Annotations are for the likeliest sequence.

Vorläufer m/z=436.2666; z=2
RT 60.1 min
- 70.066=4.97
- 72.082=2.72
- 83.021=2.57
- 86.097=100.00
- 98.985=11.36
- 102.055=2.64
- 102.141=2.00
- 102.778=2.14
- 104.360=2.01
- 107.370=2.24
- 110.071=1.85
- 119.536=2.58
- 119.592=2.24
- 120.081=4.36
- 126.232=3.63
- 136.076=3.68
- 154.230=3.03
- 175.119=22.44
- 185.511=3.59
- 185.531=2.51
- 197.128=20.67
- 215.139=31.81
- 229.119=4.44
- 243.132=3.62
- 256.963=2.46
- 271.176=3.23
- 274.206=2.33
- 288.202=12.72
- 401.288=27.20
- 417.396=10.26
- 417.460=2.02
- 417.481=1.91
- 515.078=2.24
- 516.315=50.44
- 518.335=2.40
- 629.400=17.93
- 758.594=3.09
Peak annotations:
y1: 175.119
y2: 288.202
y3: 401.288
y4: 516.315
y5: 629.400
b2: 243.132
y2-17: 271.176
a1: 102.055
a2: 215.139
internal LD: 229.119
imm. L/I: 86.097
Top hit: ELLDIIR (prob. 50%) or ELIDLIR (prob. 50%)
Leucine and isoleucine cannot be told apart here.

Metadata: Source organism: Drosophila melanogaster. Sample details: material: flight muscle. The digest was prepared with trypsin. Instrument: Q Exactive HF, HCD.